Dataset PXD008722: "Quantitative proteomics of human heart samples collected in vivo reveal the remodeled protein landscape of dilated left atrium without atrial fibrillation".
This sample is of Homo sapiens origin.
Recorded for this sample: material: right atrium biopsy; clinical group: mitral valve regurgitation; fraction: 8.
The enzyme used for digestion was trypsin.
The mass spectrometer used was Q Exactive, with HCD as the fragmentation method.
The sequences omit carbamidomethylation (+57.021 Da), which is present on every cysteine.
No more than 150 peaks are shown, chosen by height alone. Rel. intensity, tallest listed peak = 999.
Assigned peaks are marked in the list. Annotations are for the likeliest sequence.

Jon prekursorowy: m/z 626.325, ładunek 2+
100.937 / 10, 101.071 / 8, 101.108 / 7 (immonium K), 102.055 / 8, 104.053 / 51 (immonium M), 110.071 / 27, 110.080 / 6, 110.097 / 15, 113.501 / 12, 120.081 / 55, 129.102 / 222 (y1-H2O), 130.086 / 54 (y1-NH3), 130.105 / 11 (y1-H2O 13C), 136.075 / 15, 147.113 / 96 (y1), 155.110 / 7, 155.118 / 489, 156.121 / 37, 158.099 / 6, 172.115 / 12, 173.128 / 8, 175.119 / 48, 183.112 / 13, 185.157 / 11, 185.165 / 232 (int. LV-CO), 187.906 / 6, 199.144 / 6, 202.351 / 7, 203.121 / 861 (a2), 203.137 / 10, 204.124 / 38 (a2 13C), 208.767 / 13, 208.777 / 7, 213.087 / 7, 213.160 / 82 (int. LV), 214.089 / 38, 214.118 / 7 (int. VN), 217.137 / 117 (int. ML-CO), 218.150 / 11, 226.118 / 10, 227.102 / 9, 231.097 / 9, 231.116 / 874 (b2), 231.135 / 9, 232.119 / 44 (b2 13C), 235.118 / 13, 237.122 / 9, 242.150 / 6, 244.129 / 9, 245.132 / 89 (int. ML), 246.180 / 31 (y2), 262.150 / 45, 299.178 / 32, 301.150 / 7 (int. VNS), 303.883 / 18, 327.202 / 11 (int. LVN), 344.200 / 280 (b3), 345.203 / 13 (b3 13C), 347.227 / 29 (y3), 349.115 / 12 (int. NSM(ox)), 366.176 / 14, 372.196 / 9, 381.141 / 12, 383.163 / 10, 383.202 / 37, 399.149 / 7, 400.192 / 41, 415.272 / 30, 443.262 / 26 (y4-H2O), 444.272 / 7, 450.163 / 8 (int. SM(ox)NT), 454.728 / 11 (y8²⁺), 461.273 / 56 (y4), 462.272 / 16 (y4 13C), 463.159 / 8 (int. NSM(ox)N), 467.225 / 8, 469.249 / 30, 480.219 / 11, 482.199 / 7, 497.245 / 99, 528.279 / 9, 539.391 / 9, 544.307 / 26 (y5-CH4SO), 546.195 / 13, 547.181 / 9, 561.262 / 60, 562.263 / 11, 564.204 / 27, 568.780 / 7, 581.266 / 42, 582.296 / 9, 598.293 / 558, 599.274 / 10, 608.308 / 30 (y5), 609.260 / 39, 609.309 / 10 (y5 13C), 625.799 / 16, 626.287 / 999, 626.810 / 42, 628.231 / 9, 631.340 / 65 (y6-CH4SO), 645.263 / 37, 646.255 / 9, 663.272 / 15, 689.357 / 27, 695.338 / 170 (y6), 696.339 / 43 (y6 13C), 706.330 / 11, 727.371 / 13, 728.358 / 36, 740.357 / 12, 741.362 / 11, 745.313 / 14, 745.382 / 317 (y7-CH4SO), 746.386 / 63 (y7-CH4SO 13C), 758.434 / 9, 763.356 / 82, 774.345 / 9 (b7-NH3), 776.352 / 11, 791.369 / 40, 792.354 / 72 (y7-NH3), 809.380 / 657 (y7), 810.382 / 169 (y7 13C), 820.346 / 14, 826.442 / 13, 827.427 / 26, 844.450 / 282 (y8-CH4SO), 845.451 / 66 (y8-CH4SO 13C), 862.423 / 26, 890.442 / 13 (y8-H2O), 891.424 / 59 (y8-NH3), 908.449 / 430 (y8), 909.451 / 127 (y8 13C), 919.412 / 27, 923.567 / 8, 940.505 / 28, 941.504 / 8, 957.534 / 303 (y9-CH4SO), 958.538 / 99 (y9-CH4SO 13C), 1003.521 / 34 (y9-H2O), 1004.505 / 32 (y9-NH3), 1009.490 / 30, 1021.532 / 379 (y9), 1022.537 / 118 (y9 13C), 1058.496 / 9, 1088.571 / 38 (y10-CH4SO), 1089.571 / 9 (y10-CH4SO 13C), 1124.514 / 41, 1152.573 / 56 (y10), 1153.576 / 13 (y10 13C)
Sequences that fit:
* VMLVNSM(ox)NTVK, 0.99
Modifications: oxidation on M7
Formula: C52H94N14O17S2
Calculated monoisotopic mass: 1250.6363 Da
Cleavages seen: 10 of 10
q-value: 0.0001
Taxon: Homo sapiens